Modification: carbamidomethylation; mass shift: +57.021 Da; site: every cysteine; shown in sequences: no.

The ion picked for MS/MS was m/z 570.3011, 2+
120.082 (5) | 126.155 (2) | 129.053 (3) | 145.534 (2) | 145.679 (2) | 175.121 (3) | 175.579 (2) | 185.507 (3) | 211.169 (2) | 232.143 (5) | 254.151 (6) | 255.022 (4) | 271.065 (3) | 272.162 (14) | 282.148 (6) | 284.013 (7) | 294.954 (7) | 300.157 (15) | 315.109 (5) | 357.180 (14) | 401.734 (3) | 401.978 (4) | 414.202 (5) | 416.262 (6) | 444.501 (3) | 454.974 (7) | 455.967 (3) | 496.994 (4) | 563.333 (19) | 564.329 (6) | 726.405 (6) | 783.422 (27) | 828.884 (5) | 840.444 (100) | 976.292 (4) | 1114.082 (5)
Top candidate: (ac)-GTVGGYFLAGR (confidence 0.99)
Modifications: acetylation on the N-terminus; Molecular formula: C52H78N14O15; Theoretical neutral mass: 1138.5771 Da; Protein's organism: Homo sapiens
Peak labels: imm. F at 120.082 | y1+ at 175.121 | y2+ at 232.143 | a3+ at 272.162 | b3-H2O+ at 282.148 | b3+ at 300.157 | b4+ at 357.180 | b5+ at 414.202 | y4+ at 416.262 | y5+ at 563.333 | y6+ at 726.405 | y7+ at 783.422 | y8+ at 840.444

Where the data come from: The analysed material came from Homo sapiens. Digestion protease: trypsin. Tandem mass spectra were obtained by HCD.